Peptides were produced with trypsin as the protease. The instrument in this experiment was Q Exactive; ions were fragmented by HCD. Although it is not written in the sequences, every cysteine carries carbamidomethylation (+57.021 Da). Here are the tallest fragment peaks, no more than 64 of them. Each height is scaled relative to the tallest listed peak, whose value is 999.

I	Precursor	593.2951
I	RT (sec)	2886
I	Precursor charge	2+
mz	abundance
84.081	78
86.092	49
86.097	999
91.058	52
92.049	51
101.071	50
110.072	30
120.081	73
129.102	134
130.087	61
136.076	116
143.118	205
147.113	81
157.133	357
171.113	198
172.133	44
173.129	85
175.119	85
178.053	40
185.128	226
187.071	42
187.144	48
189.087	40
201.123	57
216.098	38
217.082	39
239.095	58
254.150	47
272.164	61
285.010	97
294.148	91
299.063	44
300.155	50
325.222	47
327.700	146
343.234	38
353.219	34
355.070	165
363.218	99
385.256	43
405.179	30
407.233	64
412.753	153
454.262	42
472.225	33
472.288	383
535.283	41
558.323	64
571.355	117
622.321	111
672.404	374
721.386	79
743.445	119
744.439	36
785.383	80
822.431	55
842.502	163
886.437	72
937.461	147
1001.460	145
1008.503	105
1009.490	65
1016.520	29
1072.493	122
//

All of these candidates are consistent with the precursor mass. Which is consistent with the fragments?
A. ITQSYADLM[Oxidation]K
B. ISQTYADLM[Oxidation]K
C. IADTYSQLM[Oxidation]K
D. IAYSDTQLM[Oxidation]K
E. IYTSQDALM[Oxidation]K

Choice C (IADTYSQLM[Oxidation]K). Matches (b and y ions) = 4 for A, 5 for B, 11 for C, 7 for D and 4 for E.

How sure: almost certain
What each peak is: {"y1": 147.11, "y2": 294.15, "y3": 407.23, "y4": 535.28, "y5": 622.32, "y6": 785.38, "y7": 886.44, "y8": 1001.46, "y9": 1072.49, "b2": 185.13, "b3": 300.16, "y1-H2O": 129.10, "y1-NH3": 130.09, "y3-CH4SO": 343.23, "y5-CH4SO": 558.32, "y6-CH4SO": 721.39, "y7-CH4SO": 822.43, "y8-CH4SO": 937.46, "y9-CH4SO": 1008.50, "a2": 157.13, "a3": 272.16, "Imm-K-NH3": 84.08, "Imm-L/I": 86.10, "Imm-Q": 101.07, "Imm-Y": 136.08}